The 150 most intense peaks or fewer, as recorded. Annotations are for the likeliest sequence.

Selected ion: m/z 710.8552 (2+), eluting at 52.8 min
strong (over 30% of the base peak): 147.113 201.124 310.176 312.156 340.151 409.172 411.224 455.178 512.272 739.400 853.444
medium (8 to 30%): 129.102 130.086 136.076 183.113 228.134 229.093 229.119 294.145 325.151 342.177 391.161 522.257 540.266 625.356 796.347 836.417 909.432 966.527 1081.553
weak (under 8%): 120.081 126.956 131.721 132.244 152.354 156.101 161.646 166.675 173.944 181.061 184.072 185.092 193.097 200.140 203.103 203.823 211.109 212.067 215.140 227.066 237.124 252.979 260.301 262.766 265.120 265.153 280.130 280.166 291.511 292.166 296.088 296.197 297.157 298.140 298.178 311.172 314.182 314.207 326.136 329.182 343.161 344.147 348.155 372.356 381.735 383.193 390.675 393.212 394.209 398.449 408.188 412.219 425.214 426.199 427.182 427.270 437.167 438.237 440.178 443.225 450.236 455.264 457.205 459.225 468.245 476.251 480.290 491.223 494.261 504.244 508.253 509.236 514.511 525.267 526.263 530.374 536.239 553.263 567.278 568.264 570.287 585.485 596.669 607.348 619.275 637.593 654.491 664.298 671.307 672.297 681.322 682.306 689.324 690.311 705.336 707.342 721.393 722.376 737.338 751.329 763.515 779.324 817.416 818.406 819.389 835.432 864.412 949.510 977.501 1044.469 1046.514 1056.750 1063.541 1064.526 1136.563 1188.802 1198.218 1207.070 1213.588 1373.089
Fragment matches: 147.113: y1 +K, 310.176: y2 +Y, 411.224: y3 +T, 512.272: y4 +T, 625.356: y5 +I, 739.400: y6 +N, 853.444: y7 +N, 966.527: y8 +I, 1081.553: y9 +D, 227.066: b2 +[-17.0265]-QD, 340.151: b3 +L, 455.178: b4 +D, 568.264: b5 +I, 682.306: b6 +N, 796.347: b7 +N, 909.432: b8 +I, 129.102: y1-H2O, 130.086: y1-NH3, 292.166: y2-H2O, 393.212: y3-H2O, 494.261: y4-H2O, 607.348: y5-H2O, 721.393: y6-H2O, 722.376: y6-NH3, 835.432: y7-H2O, 836.417: y7-NH3, 1063.541: y9-H2O, 1064.526: y9-NH3, 437.167: b4-H2O, 664.298: b6-H2O, 779.324: b7-NH3, 312.156: a3, 427.182: a4, 540.266: a5, 185.092: TT-H2O internal, 200.140: IN-CO internal, 201.124: DL-CO internal, 203.103: TT internal, 215.140: IT internal, 228.134: IN internal, 229.093: NN internal, 229.119: DL internal, 237.124: TY-CO internal, 265.120: TY internal, 311.172: NIT-H2O internal, 329.182: NIT internal, 342.177: INN internal, 343.161: DIN internal, 344.147: DLD internal, 443.225: NNIT internal, 455.264: INNI internal, 457.205: DINN internal, 136.076: Y immonium
First choice: [-17.0265]-QDLDINNITTYK (confidence 0.99)
Mods: cyclisation to pyroglutamate on the N-terminus; Molecular formula: C62H97N15O23; Share of listed intensity explained: 73%; Observed mass: 1419.696 Da; Stretches of unproven order: Q1-D2

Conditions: Species: Homo sapiens. Sample conditions: clinical group: histologically normal; time: adult; material: kidney; extract: basic reversed-phase peptide fractionation; method: basic reversed-phase fractionation, LTQ Orbitrap Velos; fraction: 05. Cleavage enzyme: trypsin. Fragmentation was carried out by HCD.